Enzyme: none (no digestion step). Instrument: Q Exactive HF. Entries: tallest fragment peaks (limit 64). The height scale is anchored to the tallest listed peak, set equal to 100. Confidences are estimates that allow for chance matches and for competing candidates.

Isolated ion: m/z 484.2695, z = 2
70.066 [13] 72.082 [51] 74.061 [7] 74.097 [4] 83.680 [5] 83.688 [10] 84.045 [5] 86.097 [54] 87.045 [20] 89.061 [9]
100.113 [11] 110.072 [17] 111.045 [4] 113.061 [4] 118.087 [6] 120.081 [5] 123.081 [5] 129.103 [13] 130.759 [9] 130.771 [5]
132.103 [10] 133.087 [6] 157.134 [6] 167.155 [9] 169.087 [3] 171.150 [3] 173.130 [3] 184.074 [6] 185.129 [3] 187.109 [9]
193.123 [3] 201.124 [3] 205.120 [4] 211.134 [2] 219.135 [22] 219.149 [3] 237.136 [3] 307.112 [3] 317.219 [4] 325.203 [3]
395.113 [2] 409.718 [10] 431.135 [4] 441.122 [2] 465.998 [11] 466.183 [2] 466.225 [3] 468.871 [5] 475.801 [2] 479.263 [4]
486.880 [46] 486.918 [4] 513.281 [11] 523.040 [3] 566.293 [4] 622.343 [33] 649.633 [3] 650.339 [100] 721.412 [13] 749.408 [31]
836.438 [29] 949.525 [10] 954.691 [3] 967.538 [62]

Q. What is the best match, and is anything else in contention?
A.
1) ERNLHVSL (probable)

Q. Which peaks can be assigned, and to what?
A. 132.103: y1 | 219.135: y2 | 513.281: b4 | 650.339: b5 | 749.408: b6 | 836.438: b7 | 201.124: y2-18 | 409.718: b7-18^2 | 622.343: a5 | 721.412: a6 | 967.538: prec | 187.109: internal VS | 237.136: internal HV | 72.082: imm. V | 84.045: imm. E-18 | 86.097: imm. L/I | 110.072: imm. H